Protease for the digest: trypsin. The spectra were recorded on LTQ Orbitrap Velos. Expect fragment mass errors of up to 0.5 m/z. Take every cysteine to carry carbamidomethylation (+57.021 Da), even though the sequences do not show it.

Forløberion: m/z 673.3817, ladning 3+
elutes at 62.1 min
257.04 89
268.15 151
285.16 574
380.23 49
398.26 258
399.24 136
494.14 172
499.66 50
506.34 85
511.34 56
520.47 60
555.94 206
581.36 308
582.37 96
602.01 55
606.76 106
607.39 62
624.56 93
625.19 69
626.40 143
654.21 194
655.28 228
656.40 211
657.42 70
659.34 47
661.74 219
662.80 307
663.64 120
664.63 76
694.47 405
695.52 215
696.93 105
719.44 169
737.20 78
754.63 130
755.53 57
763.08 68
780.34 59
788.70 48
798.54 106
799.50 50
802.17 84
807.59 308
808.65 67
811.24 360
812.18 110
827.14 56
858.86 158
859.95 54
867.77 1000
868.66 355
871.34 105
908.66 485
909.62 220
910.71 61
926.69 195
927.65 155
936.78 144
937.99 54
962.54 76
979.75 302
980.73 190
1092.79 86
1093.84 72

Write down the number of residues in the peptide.
Peptide length = 18 residues.

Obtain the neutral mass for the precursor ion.
It is 2017.123 Da, since (m/z − 1.00728) × 3 gives that value.

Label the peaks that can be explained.
285.16 = b2, 380.23 = b3-H2O, 398.26 = b3, 511.34 = b4, 520.47 = b9++, 555.94 = b10++, 581.36 = y5, 582.37 = y5 13C, 602.01 = y11-H2O++, 606.76 = b11++, 626.40 = b5, 662.80 = b12++, 694.47 = y6, 695.52 = y6 13C, 696.93 = y13++, 719.44 = b13++, 754.63 = y14++, 763.08 = b14++, 780.34 = b7-H2O, 802.17 = y15-H2O++, 807.59 = y7, 808.65 = y7 13C, 811.24 = y15++, 867.77 = y16++, 908.66 = y8, 909.62 = y8 13C, 936.78 = b17++, 979.75 = y9, 980.73 = y9 13C, 1092.79 = y10, 1093.84 = y10 13C

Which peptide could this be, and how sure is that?
FHLIDGDKIATLISSFLK - 0.99

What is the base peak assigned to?
m/z 867.77, ion y16++, the last 16 residues (LIDGDKIATLISSFLK), charge 2+.

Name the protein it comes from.
Phosphoacetylglucosamine mutase (Pgm3, A6I1U8), residues 293 to 310.

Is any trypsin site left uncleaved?
1 in total, after K8.

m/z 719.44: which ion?
m/z 719.44, ion b13++, the first 13 residues (FHLIDGDKIATLI), charge 2+.